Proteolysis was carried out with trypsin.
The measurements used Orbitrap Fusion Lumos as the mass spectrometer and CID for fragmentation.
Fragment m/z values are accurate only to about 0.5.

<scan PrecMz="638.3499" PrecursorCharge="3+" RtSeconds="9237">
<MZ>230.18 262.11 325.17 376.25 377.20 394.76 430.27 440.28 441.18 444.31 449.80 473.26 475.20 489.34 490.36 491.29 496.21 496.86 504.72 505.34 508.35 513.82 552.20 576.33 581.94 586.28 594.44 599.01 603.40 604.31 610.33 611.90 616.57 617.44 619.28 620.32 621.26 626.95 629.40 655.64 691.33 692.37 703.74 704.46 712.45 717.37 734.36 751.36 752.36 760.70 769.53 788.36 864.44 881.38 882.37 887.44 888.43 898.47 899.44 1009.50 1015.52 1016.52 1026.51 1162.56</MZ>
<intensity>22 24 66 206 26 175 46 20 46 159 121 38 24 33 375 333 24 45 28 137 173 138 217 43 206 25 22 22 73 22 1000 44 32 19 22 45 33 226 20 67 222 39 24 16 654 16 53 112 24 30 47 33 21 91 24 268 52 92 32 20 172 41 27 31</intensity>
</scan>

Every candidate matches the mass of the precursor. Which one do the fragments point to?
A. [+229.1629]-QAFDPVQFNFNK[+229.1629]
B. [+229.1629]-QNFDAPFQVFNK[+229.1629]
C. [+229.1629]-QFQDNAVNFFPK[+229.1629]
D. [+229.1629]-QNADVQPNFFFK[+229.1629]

[+229.1629]-QAFDPVQFNFNK[+229.1629], option A. Per candidate, the matched b and y ions number 14 for A, 5 for B, 8 for C and 2 for D.

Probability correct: 0.99
Labelled peaks: y1 at 376.25, y1 isotope at 377.20, b5++ at 394.76, b6++ at 444.31, y5++ at 449.80, y2-NH3 at 473.26, y2 at 490.36, b7++ at 508.35, y6++ at 513.82, b3 at 576.33, b8++ at 581.94, y8++ at 611.90, y3-NH3 at 620.32, b4 at 691.33, b4 isotope at 692.37, b10++ at 712.45, y4 at 751.36, y4 isotope at 752.36, b5 at 788.36, y5-NH3 at 881.38, y5-NH3 isotope at 882.37, b6 at 887.44, b6 isotope at 888.43, y5 at 898.47, y5 isotope at 899.44, y6-NH3 at 1009.50, b7 at 1015.52, b7 isotope at 1016.52, y6 at 1026.51, b8 at 1162.56